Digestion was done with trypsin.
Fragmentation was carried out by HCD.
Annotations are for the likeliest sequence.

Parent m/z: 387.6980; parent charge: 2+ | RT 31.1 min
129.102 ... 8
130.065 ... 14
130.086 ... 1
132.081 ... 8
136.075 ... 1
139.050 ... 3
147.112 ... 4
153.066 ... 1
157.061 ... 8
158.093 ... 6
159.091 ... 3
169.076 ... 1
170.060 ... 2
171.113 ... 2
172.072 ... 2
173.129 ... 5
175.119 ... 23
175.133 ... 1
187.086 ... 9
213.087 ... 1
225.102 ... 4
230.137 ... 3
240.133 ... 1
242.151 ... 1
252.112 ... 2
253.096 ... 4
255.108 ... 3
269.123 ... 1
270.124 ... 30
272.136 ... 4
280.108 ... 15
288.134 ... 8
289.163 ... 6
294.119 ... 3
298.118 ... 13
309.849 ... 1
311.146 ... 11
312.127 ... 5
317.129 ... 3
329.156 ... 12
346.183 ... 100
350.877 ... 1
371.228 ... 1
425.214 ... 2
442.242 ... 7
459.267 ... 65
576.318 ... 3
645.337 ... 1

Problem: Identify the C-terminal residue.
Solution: R (arginine).

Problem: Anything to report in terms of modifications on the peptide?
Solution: No reportable modification.

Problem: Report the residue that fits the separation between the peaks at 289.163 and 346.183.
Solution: The match is glycine (G): gap 57.020, residue mass 57.021.

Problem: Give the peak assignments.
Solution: 175.119 y1 +R | 289.163 y2 +N | 346.183 y3 +G | 459.267 y4 +L | 230.137 y4++ | 158.093 y1-NH3 | 272.136 y2-NH3 | 329.156 y3-NH3 | 442.242 y4-NH3 | 298.118 b2-H2O | 288.134 a2 | 171.113 LG internal | 172.072 GN internal | 159.091 imm. W

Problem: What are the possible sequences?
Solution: EWLGNR - 99%

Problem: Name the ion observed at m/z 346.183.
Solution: The signal at m/z 346.183 is annotated y3: the last 3 residues (GNR), charge 1+.

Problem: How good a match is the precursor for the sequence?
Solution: m/z (calc) = 387.6983; error = -0.8 ppm.